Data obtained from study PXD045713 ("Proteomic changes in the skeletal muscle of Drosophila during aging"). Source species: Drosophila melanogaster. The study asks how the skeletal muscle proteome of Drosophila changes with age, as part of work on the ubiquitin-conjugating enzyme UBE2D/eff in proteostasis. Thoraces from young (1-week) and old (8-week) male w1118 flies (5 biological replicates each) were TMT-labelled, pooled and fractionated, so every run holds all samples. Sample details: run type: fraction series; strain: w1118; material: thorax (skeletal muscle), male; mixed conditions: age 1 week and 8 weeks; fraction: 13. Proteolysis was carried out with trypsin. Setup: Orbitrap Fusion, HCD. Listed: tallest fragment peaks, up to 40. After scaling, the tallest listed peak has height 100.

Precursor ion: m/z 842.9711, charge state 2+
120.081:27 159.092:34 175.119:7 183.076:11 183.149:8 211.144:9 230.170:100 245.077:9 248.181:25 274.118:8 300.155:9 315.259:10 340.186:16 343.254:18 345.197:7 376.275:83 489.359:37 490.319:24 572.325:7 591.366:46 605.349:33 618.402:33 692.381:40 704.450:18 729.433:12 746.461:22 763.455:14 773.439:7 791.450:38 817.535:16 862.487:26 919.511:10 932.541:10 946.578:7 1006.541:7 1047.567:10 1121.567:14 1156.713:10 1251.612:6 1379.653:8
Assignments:
* 376.275 = y1 +K[TMT6plex]
* 490.319 = y2 +N
* 591.366 = y3 +T
* 704.450 = y4 +L
* 817.535 = y5 +L
* 946.578 = y6 +E
* 1156.713 = y8 +PL
* 300.155 = b3 +[Acetyl]-SAV
* 183.076 = b2-H2O
* 340.186 = PLE internal
* 230.170 = whole tag
Ranked matches:
1. [Acetyl]-SAVNDPLELLTNK[TMT6plex]	99%
Modifications: acetylation on the N-terminus and a TMT 6/10/11-plex tag on K13
Elemental formula: C71[13C]4H126N17[15N]O25
Matched intensity: 41%
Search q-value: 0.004
Protein's organism: Drosophila melanogaster
Order not fixed by the main ion series: S1-V3, N4-D5, P6-L7
Another precursor seems to contribute: [TMT6plex]-LFDSVAGSDEEVDWQELK[TMT6plex] [z=3] - y2 489.359, b3 605.349, y3 618.402, b4 692.381, y4 746.461, b5 791.450, b6 862.487, b7 919.511, y5 932.541, b8 1006.541, y6 1047.567, b9 1121.567, b11 1379.653